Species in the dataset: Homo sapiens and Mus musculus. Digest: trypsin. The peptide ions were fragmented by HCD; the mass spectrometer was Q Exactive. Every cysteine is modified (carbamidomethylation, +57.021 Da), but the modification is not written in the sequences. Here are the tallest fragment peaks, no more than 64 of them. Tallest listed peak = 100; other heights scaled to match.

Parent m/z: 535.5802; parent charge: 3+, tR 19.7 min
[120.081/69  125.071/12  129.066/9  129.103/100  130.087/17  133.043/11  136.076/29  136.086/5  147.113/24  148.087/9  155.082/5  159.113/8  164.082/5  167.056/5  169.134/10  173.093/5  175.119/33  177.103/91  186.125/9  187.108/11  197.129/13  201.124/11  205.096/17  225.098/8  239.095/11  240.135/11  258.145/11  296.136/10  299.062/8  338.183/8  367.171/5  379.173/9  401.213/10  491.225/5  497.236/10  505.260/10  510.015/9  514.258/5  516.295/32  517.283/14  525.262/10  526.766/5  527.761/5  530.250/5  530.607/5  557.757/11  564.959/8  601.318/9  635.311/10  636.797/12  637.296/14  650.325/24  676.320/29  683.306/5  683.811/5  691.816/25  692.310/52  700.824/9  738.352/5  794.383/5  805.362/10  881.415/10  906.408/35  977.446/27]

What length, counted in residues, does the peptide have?
15 amino acid residues.

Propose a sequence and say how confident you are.
  GFQASHATECGGQVR, near certain

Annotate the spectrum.
- 120.081: Imm-F
- 133.043: Imm-C(cam)
- 155.082: AT-18 internal
- 173.093: AT internal
- 175.119: y1
- 177.103: a2
- 205.096: b2
- 225.098: SH internal
- 296.136: ASH internal
- 367.171: ASHA internal
- 491.225: b5
- 516.295: y5
- 557.757: y10(2+)
- 636.797: y12(2+)
- 637.296: y12(2+) isotope
- 676.320: y6
- 691.816: y13-18(2+)
- 692.310: y13-17(2+)
- 700.824: y13(2+)
- 805.362: y7
- 906.408: y8
- 977.446: y9

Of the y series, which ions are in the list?
y1, y5, y6, y7, y8, y9, y10, y12 and y13.

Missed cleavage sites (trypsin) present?
Missed sites: 0.

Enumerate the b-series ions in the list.
b2 and b5.

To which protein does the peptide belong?
Bone morphogenetic protein 1 (BMP1, P13497, Homo sapiens), residues 851 to 865.